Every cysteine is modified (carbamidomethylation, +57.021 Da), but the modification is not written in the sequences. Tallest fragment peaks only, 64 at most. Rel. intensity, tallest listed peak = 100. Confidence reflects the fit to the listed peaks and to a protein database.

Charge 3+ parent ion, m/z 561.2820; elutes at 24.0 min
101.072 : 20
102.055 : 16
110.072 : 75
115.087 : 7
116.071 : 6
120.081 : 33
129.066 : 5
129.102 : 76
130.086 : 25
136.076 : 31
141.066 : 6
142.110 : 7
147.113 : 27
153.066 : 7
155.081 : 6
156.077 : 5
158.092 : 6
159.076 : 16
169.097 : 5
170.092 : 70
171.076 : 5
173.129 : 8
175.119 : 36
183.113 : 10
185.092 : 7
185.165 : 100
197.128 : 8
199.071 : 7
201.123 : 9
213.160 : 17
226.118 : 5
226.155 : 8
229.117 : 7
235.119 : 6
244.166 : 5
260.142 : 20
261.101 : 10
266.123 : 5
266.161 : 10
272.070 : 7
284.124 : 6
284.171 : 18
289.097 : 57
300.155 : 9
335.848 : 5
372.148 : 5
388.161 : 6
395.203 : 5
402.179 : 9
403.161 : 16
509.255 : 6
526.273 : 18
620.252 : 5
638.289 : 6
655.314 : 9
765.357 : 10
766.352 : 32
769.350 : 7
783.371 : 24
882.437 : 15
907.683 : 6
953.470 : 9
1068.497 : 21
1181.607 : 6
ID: (+43.01)-LVNMLDAVQENQHK
Estimated confidence: 0.99
Monoisotopic mass: 1680.8254 Da
Precursor mass error: -0.7 ppm
Bond coverage: 9 of 13
Protein match: Caveolae-associated protein 2 (CAVIN2, O95810)
Precursor neutral mass: 1680.824 Da
Residues whose order the peaks leave open: L1-M4, N11-Q12
Interpreted peaks: 147.11 y1 | 284.17 y2 | 526.27 y4 | 655.31 y5 | 783.37 y6 | 882.44 y7 | 953.47 y8 | 1068.50 y9 | 1181.61 y10 | 130.09 y1-NH3 | 266.16 y2-H2O | 395.20 y3-NH3 | 509.26 y4-NH3 | 638.29 y5-NH3 | 765.36 y6-H2O | 766.35 y6-NH3 | 129.10 a1 | 300.16 internal-LDA | 372.15 internal-QEN | 101.07 imm Q | 102.06 imm E | 110.07 imm H

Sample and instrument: The origin of the sample is Homo sapiens. Cells fractionated into secreted, cytoplasmic and nuclear proteins; cytoplasmic proteins digested for data-dependent bottom-up LC-MS/MS on a Q Exactive Orbitrap; MaxQuant label-free quantification. Sample details: strain: HUVEC (primary human umbilical vein endothelial cells); material: endothelial cells; extract: cytoplasmic protein fraction; treatment: untreated control; method: Q Exactive, data-dependent acquisition, label-free. Protein digestion was performed with trypsin. Spectra were acquired by HCD fragmentation.